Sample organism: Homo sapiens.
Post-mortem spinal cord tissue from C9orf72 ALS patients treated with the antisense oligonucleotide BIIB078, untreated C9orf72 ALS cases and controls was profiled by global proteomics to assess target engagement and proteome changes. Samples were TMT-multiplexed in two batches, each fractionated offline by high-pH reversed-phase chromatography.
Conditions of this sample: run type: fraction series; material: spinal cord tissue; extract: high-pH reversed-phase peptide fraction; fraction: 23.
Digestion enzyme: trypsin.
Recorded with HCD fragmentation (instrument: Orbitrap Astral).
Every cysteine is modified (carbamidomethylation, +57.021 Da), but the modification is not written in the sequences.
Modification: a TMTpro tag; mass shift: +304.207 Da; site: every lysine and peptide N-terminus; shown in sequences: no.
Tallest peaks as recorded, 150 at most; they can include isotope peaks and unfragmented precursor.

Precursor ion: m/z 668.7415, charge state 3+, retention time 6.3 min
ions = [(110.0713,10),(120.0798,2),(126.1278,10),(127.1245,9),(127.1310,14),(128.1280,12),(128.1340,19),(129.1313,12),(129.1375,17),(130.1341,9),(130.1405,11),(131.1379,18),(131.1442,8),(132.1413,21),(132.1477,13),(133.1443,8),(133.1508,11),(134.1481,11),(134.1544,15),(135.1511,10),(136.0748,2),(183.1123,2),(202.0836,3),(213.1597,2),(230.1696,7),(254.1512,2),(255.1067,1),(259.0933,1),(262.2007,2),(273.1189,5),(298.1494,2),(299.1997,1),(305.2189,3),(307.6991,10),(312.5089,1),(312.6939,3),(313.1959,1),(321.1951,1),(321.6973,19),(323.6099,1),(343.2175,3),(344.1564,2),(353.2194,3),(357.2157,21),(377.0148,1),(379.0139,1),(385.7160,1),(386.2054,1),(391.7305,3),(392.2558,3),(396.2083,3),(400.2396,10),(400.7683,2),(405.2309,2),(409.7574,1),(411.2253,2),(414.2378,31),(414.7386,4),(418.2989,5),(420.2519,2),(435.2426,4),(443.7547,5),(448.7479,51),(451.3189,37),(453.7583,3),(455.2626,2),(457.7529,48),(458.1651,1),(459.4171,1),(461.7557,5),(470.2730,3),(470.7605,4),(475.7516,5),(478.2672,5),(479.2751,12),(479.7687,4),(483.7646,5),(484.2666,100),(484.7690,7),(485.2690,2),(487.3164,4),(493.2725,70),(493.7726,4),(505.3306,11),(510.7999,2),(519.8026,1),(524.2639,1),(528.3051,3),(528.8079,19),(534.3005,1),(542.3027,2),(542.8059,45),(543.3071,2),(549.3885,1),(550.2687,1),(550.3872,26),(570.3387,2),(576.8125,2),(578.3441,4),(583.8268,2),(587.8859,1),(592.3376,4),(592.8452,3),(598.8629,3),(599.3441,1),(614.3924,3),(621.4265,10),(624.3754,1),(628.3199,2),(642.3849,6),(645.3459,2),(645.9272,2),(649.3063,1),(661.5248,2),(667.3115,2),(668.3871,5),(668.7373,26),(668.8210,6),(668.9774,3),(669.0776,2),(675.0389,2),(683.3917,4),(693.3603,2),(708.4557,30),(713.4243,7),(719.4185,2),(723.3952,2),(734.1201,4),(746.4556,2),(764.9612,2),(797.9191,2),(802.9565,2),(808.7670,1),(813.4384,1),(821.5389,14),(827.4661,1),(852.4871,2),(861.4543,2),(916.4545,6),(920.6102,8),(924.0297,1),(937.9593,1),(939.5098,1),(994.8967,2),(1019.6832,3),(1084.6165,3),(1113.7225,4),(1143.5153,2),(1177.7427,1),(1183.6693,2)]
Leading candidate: LSHANSAVVLSAVK (99%)
Mods: only the fixed ones | Elemental formula: C77[13C]14H156N20[15N]4O25 | Matched intensity: 77% | Bonds covered: 13 of 13 | Observed mass: 2003.203 Da | Order not fixed by the main ion series: none
Matched peaks: H immonium (110.0713) | tag reporter (126.1278) | tag reporter (127.1245) | tag reporter (127.1310) | tag reporter (128.1280) | tag reporter (128.1340) | tag reporter (129.1313) | tag reporter (129.1375) | tag reporter (130.1341) | tag reporter (130.1405) | tag reporter (131.1379) | tag reporter (131.1442) | tag reporter (132.1413) | tag reporter (132.1477) | tag reporter (133.1443) | tag reporter (133.1508) | tag reporter (134.1481) | tag reporter (134.1544) | tag reporter (135.1511) | internal-NS (202.0836) | internal-VL (213.1597) | internal-ANS-H2O (255.1067) | internal-ANS (273.1189) | b3-H2O^2 (312.6939) | b3-H2O^2 iso1 (313.1959) | b3^2 (321.6973) | internal-ANSA (344.1564) | b4^2 (357.2157) | b5-H2O^2 (405.2309) | b5^2 (414.2378) | b5^2 iso1 (414.7386) | b1 (418.2989) | b6-H2O^2 (448.7479) | y1 (451.3189) | b6^2 (457.7529) | b7-H2O^2 (484.2666) | b7-H2O^2 iso1 (484.7690) | b7-H2O^2 iso2 (485.2690) | b2-H2O (487.3164) | b7^2 (493.2725) | b7^2 iso1 (493.7726) | b2 (505.3306) | b8^2 (542.8059) | b8^2 iso1 (543.3071) | y2 (550.3872) | b9-NH3^2 (583.8268) | b9^2 (592.3376) | a3 (614.3924) | y3 (621.4265) | b3-H2O (624.3754) | b3 (642.3849) | p^3 (668.7373) | p^3 iso1 (669.0776) | b11-H2O^2 (683.3917) | y4 (708.4557) | b4 (713.4243) | y5 (821.5389) | b5 (827.4661) | y6 (920.6102) | y7 (1019.6832) | y9 (1177.7427) | b9 (1183.6693)